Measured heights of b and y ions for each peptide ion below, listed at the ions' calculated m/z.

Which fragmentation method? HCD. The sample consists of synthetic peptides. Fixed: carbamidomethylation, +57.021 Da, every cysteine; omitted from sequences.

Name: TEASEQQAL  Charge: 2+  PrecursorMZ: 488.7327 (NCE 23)
132.10 100 y1
203.14 86 y2
231.10 50 b2
302.13 17 b3
331.20 16 y3
389.17 8 b4
459.26 7 y4
518.21 20 b5
646.27 40 b6
675.33 3 y6
746.37 10 y7
774.33 93 b7
845.36 69 b8

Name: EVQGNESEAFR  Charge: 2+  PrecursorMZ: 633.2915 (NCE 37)
175.12 29 y1
229.12 7 b2
322.19 17 y2
357.18 2 b3
393.22 41 y3
519.24 1 y9++
522.27 20 y4
609.30 58 y5
738.34 25 y6
852.38 24 y7
909.41 100 y8
1037.46 34 y9
1136.53 1 y10

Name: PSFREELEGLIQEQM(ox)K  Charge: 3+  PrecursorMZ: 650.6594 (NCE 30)
147.11 12 y1
185.09 6 b2
294.15 15 y2
309.16 2 b5++
340.16 5 y5++
373.68 16 b6++
396.70 23 y6++
422.21 10 y3
430.22 21 b7++
481.75 3 y8++
488.26 5 b4
494.74 39 b8++
523.25 100 b9++
551.25 31 y4
579.79 27 b10++
617.30 3 b5
636.34 4 b11++
679.31 71 y5
700.36 3 b12++
746.35 20 b6
792.39 51 y6
859.43 19 b7
883.44 9 y14++
926.96 15 y15++
962.50 22 y8
988.47 19 b8
1045.49 61 b9
1091.54 4 y9
1158.58 47 b10
1271.66 11 b11

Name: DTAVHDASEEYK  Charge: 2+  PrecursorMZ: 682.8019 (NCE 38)
147.11 79 y1
217.08 57 b2
288.12 49 b3
310.18 100 y2
387.19 9 b4
439.22 12 y3
489.71 69 y8++
524.25 20 b5
539.25 8 y9++
568.26 10 y4
574.76 7 y10++
625.29 3 y11++
639.27 33 b6
655.29 22 y5
710.31 24 b7
726.33 39 y6
797.34 11 b8
841.36 62 y7
926.39 16 b9
978.42 63 y8
1055.43 19 b10
1077.48 8 y9
1148.52 3 y10

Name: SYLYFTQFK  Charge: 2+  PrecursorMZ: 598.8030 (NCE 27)
147.11 2 y1
251.10 92 b2
294.18 7 y2
335.68 1 y5++
364.19 31 b3
417.21 2 y6++
422.24 6 y3
473.76 6 y7++
523.29 18 y4
527.25 3 b4
555.29 1 y8++
670.36 59 y5
674.32 1 b5
833.42 100 y6
946.50 82 y7
1109.57 1 y8

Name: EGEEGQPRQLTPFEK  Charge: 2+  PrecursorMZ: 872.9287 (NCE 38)
147.11 39 y1
187.07 27 b2
276.16 60 y2
316.11 29 b3
423.22 26 y3
445.16 6 b4
502.18 5 b5
520.28 100 y4
562.77 5 b10++
613.29 6 b11++
621.32 14 y5
630.24 7 b6
883.39 15 b8
1011.45 19 b9
1115.62 40 y9
1124.53 21 b10
1225.58 57 b11
1300.70 12 y11
1429.74 6 y12
1598.74 8 b14

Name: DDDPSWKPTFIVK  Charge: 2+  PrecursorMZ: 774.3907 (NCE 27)
147.11 14 y1
231.06 3 b2
246.18 16 y2
359.27 2 y3
443.14 3 b4
553.32 3 y9++
601.85 100 y10++
659.36 22 y11++
704.43 21 y6
716.25 3 b6
716.88 5 y12++
832.53 12 y7
1018.61 7 y8
1042.45 3 b9
1105.64 6 y9
1189.52 7 b10
1202.69 4 y10
1302.60 9 b11
1401.67 6 b12

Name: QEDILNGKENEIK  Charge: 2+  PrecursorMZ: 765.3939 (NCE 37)
147.11 63 y1
258.11 32 b2
260.20 55 y2
373.14 81 b3
486.22 26 b4
503.28 31 y4
632.33 44 y5
701.36 30 y12++
760.42 9 y6
817.44 58 y7
898.46 22 b8
931.48 100 y8
1044.57 71 y9
1157.65 10 y10
1272.68 14 y11

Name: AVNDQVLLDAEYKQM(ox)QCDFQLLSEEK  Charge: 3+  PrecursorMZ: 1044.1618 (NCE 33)
147.11 14 y1
171.11 39 b2
276.16 30 y2
285.16 19 b3
400.18 26 b4
405.20 16 y3
492.23 100 y4
528.24 38 b5
605.31 64 y5
627.31 22 b6
718.40 41 y6
740.39 7 b7
846.46 14 y7
900.42 20 y14++
981.95 7 y15++
993.53 26 y8
1081.99 9 y17++
1108.55 22 y9
1139.50 17 y18++
1196.05 15 y19++
1252.59 26 y20++
1268.58 14 y10
1302.12 10 y21++
1396.64 15 y11
1480.69 12 y24++
1543.68 11 y12
1671.74 7 y13

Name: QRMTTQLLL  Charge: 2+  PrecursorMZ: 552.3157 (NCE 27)
132.10 11 y1
245.19 26 y2
285.17 1 b2
373.68 26 b6++
430.23 45 b7++
486.77 9 b8++
517.26 3 b4
618.30 5 b5
746.36 52 b6
859.45 100 b7
972.53 17 b8

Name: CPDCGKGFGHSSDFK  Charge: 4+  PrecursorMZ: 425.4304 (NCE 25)
147.11 20 y1
258.09 3 b2
294.18 100 y2
360.67 2 y6++
372.82 10 b10+++
373.12 12 b3
389.52 6 y11+++
401.83 7 b11+++
442.87 20 y12+++
469.18 84 b13+++
481.21 29 y13+++
490.19 3 b9++
491.22 12 y9++
496.24 8 y4
513.56 89 y14+++
518.20 5 b14+++
555.27 2 y10++
558.72 6 b10++
583.27 25 y5
583.78 3 y11++
590.17 3 b5
663.80 7 y12++
703.27 10 b13++
721.31 6 y13++
777.35 2 y7

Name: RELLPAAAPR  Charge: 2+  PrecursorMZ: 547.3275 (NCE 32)
175.12 51 y1
272.17 26 y2
286.15 20 b2
291.67 8 y6++
305.19 7 b5++
340.71 7 b6++
343.21 8 y3
376.23 12 b7++
399.24 9 b3
411.75 3 b8++
414.25 5 y4
485.28 4 y5
512.32 27 b4
582.34 91 y6
680.41 25 b6
695.42 21 y7
751.45 45 b7
808.50 41 y8
822.48 100 b8
919.54 23 b9
937.55 64 y9

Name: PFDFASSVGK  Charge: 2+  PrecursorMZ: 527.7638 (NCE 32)
147.11 11 y1
204.13 37 y2
245.13 28 b2
303.20 17 y3
360.16 43 b3
390.23 15 y4
477.27 25 y5
479.24 8 y9++
507.22 7 b4
548.30 30 y6
578.26 6 b5
665.29 2 b6
695.37 38 y7
752.33 2 b7
810.40 100 y8
957.47 78 y9